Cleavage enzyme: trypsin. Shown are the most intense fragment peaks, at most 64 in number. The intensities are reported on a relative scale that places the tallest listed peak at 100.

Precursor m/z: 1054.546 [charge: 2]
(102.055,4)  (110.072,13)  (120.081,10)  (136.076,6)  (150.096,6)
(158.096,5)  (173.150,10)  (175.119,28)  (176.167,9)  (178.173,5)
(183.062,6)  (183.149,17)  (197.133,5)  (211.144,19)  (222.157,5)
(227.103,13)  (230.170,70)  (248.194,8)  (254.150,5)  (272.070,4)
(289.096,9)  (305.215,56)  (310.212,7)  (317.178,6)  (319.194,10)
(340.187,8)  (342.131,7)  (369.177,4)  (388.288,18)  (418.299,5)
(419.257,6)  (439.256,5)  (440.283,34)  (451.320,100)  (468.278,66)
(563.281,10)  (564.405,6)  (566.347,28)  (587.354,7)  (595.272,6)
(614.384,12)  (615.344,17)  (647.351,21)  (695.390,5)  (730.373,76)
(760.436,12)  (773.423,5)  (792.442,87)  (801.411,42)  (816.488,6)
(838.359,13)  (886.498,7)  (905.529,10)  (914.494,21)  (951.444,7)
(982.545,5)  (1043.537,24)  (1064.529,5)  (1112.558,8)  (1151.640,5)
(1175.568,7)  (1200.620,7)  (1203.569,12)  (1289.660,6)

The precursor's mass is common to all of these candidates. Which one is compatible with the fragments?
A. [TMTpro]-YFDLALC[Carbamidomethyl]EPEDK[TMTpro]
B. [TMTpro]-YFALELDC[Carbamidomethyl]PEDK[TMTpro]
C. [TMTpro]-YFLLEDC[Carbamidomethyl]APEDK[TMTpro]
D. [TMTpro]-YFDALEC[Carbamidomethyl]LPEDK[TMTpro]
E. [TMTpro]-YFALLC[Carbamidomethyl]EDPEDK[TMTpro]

The peptide is [TMTpro]-YFDALEC[Carbamidomethyl]LPEDK[TMTpro] (D). Matches among the b and y ions: 8 for A, 6 for B, 6 for C, 12 for D and 6 for E.

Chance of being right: 99%
Interpreted peaks: 102.055 = imm E | 120.081 = imm F | 136.076 = imm Y | 183.149 = internal-LP-28 | 211.144 = internal-LP | 227.103 = internal-PE | 305.215 = cleaved tag | 340.187 = internal-LPE | 342.131 = internal-PED | 440.283 = a1 | 451.320 = y1 | 468.278 = b1 | 566.347 = y2 | 587.354 = a2 | 615.344 = b2 | 695.390 = y3 | 730.373 = b3 | 792.442 = y4 | 801.411 = b4 | 886.498 = a5 | 905.529 = y5 | 914.494 = b5 | 1043.537 = b6 | 1175.568 = a7 | 1203.569 = b7